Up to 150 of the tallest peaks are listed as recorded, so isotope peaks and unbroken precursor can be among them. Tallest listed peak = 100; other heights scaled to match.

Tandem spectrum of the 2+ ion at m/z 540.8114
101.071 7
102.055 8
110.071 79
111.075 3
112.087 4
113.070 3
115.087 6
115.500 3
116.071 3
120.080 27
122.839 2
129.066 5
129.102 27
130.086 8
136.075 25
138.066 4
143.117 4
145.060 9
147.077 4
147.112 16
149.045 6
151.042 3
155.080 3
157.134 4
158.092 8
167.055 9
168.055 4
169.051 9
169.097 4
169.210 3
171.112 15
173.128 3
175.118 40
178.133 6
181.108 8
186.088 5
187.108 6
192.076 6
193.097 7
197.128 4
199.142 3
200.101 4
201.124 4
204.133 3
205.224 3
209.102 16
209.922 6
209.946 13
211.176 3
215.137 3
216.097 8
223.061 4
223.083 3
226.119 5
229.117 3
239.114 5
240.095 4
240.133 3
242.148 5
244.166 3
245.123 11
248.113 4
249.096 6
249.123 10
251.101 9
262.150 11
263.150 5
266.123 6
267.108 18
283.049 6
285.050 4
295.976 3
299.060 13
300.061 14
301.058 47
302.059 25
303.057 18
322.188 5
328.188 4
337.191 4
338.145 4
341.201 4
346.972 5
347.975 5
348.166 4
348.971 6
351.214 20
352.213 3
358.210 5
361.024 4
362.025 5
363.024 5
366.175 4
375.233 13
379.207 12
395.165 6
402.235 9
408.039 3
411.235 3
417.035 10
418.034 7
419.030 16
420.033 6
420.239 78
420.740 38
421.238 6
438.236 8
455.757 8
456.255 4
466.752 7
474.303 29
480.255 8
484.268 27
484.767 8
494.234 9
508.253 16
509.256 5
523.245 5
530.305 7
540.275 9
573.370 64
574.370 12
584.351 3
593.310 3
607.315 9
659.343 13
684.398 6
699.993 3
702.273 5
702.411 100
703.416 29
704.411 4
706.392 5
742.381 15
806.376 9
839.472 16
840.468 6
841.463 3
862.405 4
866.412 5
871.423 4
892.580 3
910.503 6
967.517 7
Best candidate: LGAHEVVISR [99%]
Mods: none
Monoisotopic mass: 1079.6087 Da
Error: -0.5 ppm
Precursor neutral mass: 1079.608 Da
Fragment annotation:
y1: 175.118
y2: 262.150
y3: 375.233
y4: 474.303
y5: 573.370
y6: 702.411
y7: 839.472
y7++: 420.239
y8: 910.503
y8++: 455.757
y9++: 484.268
b2: 171.112
b3: 242.148
b4: 379.207
b5: 508.253
b6: 607.315
b7: 706.392
y1-NH3: 158.092
y2-NH3: 245.123
y3-NH3: 358.210
y6-H2O: 684.398
y7-H2O++: 411.235
a2: 143.117
a4: 351.214
a5: 480.255
internal GA-CO: 101.071
internal GA: 129.066
internal IS-CO: 173.128
internal AH-CO: 181.108
internal VV: 199.142
internal IS: 201.124
internal AH: 209.102
internal EV: 229.117
internal HE-CO: 239.114
internal HE-H2O: 249.096
internal GAH: 266.123
internal HE: 267.108
internal EVV: 328.188
internal AHE: 338.145
internal HEV-H2O: 348.166
internal HEV: 366.175
internal GAHE: 395.165
imm. E: 102.055
imm. H: 110.071
imm. R-NH3: 112.087
imm. H M+1: 111.075
y7++ M+1: 420.740
y7++ M+2: 421.238
y8++ M+1: 456.255
y9++ M+1: 484.767
b5 M+1: 509.256
y5 M+1: 574.370
y6 M+1: 703.416
y7 M+1: 840.468

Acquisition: The proteins had been digested by trypsin. The measurements were made on Q Exactive HF-X.